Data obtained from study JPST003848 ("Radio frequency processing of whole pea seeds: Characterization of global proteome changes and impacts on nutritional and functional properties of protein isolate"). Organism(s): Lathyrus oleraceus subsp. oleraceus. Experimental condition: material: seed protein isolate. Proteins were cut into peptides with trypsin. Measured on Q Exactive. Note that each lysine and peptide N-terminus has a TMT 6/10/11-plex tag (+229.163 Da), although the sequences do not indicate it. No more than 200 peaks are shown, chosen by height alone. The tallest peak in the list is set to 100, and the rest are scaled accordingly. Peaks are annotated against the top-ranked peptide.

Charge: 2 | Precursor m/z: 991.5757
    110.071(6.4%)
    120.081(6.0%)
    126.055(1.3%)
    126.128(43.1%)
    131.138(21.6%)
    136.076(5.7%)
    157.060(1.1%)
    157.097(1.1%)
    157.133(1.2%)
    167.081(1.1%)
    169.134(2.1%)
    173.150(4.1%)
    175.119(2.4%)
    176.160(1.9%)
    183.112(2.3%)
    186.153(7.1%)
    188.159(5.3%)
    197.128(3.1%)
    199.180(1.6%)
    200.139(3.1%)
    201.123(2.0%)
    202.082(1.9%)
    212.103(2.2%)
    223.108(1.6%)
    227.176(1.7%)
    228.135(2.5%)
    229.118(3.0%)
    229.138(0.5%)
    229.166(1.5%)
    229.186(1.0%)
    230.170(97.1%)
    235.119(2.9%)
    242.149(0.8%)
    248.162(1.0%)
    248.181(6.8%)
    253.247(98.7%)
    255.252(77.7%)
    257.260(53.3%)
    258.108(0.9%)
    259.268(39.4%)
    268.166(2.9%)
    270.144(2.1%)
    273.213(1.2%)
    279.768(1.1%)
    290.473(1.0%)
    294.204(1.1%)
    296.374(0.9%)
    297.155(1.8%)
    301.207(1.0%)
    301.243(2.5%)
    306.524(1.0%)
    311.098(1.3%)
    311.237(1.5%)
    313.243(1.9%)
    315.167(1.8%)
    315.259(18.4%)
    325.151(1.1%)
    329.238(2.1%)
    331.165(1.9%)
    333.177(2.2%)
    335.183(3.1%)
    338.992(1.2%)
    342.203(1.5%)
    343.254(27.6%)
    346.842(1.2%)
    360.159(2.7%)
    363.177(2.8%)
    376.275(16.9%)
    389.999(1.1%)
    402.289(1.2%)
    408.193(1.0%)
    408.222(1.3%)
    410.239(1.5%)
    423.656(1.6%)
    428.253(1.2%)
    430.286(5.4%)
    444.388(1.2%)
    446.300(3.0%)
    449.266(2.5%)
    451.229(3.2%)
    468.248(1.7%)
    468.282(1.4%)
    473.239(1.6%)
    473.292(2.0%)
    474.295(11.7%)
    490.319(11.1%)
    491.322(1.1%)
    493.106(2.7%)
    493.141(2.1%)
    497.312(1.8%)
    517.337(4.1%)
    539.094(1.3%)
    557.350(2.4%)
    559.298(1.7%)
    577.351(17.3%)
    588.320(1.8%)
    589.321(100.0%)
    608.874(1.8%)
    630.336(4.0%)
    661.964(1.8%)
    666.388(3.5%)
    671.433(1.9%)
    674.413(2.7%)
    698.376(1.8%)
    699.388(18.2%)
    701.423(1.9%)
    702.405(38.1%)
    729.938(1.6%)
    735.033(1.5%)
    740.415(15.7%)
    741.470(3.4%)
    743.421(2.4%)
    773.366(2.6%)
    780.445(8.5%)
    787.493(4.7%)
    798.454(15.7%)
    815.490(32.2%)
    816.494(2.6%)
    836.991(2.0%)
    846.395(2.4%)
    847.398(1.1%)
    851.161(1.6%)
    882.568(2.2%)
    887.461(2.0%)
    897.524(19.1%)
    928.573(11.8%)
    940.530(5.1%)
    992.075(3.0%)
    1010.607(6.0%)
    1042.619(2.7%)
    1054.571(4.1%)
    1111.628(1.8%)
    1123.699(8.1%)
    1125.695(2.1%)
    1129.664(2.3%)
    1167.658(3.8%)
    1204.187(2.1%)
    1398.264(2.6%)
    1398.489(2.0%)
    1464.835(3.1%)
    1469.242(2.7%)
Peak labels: b3 (589.32); whole tag (230.17); reporter (126.13); b4 (702.41); b5 (815.49); b1 (343.25); reporter (131.14); a1 (315.26); y3 (577.35); y1 (376.28); y4 (740.42); b6 (928.57); b2 (474.30); y2 (490.32); Y immonium (136.08); y6 (940.53); a5 (787.49); y7 (1054.57); y8 (1167.66); a2 (446.30); a4 (674.41); int(MDI) (360.16); b7 (1042.62); b5 isotope (816.49); y2-NH3 (473.29); b8-H2O (1111.63); int(INS-H2O) (297.16); int(INS) (315.17); int(MDIL) (473.24); int(DIL) (342.20); int(LINS) (428.25); y2 isotope (491.32)
Matches:
#1 LMDILINSLYSNK | 99%
Elemental formula: C84[13C]8H154N18[15N]2O25S | Theoretical neutral mass: 1981.1324 Da | Protein match: Endoplasmin homolog (KIW84_060072, A0A9D4VYL1) | Location: 90-102 | Taxon: Pisum sativum | Order taken from the database: S8-L9